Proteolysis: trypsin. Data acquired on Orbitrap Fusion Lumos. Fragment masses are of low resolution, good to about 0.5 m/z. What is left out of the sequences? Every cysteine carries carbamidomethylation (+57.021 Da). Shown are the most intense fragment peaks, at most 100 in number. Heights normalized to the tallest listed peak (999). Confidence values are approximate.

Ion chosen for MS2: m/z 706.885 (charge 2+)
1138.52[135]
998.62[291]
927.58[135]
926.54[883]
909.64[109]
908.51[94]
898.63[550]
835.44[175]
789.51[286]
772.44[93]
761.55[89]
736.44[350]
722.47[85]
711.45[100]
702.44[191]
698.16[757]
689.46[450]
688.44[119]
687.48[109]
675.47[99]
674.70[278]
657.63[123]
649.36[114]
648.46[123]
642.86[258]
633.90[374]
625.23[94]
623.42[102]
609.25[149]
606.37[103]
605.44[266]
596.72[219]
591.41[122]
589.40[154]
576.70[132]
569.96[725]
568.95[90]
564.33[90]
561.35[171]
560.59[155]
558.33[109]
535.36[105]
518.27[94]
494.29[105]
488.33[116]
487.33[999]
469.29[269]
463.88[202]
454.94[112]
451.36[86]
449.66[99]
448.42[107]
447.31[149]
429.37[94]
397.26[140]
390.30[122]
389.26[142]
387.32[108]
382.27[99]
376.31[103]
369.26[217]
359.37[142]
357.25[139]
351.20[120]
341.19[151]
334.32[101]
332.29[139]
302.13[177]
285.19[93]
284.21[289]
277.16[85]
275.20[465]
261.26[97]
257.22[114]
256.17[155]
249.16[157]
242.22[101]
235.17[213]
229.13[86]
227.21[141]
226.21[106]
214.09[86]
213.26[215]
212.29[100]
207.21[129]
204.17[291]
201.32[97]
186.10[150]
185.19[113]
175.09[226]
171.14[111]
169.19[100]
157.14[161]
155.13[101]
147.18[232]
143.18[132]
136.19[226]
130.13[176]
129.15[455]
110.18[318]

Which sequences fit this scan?
RTFAIISHPDAGK (98%)

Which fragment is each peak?
imm(H) = 110.18, a1 = 129.15, y1 = 147.18, y2 = 204.17, y3 = 275.20, b3-H2O = 387.32, y5-H2O or y9++ = 469.29, y5 = 487.33, y5 13C = 488.33, a5 = 561.35, b10++ = 569.96, b5 = 589.40, b12++ = 633.90, precursor-H2O++ = 698.16, b6 = 702.44, y7 = 711.45, b7-NH3 = 772.44, b7 = 789.51, b8-H2O = 908.51, b8 = 926.54, b8 13C = 927.58

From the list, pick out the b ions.
b5, b6, b7, b8, b10 and b12.

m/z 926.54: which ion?
The peak at m/z 926.54 is b8: the first 8 residues (RTFAIISH), charge 1+.